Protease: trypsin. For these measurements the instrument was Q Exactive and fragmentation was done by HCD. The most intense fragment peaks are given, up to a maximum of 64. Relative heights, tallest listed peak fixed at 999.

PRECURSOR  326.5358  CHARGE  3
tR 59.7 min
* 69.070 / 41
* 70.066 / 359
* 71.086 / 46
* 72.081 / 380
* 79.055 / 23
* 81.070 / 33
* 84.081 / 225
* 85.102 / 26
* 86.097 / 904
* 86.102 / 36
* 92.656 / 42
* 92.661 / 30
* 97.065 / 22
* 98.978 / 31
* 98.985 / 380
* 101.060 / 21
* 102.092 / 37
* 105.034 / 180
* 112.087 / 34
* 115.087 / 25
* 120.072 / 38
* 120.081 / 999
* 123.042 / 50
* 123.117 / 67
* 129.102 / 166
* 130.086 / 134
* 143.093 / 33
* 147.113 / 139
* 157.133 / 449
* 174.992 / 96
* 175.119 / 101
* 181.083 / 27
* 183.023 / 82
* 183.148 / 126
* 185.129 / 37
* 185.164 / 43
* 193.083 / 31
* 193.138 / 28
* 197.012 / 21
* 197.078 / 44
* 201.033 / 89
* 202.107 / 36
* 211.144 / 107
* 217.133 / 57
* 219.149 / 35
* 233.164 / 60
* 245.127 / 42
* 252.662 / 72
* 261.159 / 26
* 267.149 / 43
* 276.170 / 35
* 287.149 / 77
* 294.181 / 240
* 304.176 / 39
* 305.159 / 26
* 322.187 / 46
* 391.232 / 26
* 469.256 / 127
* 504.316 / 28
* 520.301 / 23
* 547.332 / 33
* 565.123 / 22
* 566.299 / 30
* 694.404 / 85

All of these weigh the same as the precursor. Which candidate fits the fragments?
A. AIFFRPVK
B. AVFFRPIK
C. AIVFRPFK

Answer: C
Matches (b and y ions) = 2 for A, 1 for B and 6 for C.

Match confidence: very high, 99%
Explained peaks: 70.066 (P immonium) | 72.081 (V immonium) | 84.081 (K-NH3 immonium) | 86.097 (L/I immonium) | 112.087 (R-NH3 immonium) | 120.081 (F immonium) | 129.102 (y1-H2O) | 130.086 (y1-NH3) | 147.113 (y1) | 157.133 (a2) | 185.129 (b2) | 217.133 (internal-PF-CO) | 245.127 (internal-PF) | 276.170 (y2-H2O) | 294.181 (y2) | 304.176 (internal-FR) | 391.232 (y3) | 547.332 (y4) | 694.404 (y5)